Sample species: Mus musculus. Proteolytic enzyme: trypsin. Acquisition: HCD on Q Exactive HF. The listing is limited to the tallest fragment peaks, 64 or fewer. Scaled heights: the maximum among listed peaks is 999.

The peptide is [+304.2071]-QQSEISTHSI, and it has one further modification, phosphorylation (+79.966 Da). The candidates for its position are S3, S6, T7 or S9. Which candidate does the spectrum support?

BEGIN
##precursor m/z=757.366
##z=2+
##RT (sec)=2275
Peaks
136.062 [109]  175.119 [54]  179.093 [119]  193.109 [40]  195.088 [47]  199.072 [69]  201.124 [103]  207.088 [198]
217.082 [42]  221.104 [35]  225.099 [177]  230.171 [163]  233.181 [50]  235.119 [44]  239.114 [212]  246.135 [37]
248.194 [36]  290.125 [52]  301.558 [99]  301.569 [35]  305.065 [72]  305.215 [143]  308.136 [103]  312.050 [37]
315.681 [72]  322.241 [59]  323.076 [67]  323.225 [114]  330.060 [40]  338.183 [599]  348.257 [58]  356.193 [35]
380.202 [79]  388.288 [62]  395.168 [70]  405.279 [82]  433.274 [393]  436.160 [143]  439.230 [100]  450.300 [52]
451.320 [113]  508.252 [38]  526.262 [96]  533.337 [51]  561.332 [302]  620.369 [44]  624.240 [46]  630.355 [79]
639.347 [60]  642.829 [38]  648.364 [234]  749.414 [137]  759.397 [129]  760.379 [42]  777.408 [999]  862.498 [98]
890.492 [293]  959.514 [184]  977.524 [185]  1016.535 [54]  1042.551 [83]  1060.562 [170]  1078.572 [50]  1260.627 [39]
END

The site is S9: [+304.2071]-QQSEISTHS[+79.9663]I. The signal assigned to y3 at 436.160 and b7 at 1078.572 is compatible with S9 and not with T7. The ions y3 at 436.160, b6 at 977.524 and b7 at 1078.572 fit S9 and not S6. Take b3 at 648.364, b4 at 777.408 and b5 at 890.492: this evidence fits S9 and not S3.

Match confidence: near certain
Assignments:
mz,ion
199.072,internal-SE-H2O
201.124,y2-H3PO4
217.082,internal-SE
221.104,internal-TH-H2O
239.114,internal-TH
305.065,internal-HS[+79.9663]
305.215,cleaved tag
338.183,y3-H3PO4
405.279,a1
433.274,b1
436.160,y3
439.230,y4-H3PO4
526.262,y5-H3PO4
533.337,a2
561.332,b2
620.369,a3
624.240,y5
630.355,b3-H2O
639.347,y6-H3PO4
642.829,b9-H3PO4++
648.364,b3
749.414,a4
759.397,b4-H2O
760.379,b4-NH3
777.408,b4
862.498,a5
890.492,b5
959.514,b6-H2O
977.524,b6
1060.562,b7-H2O
1078.572,b7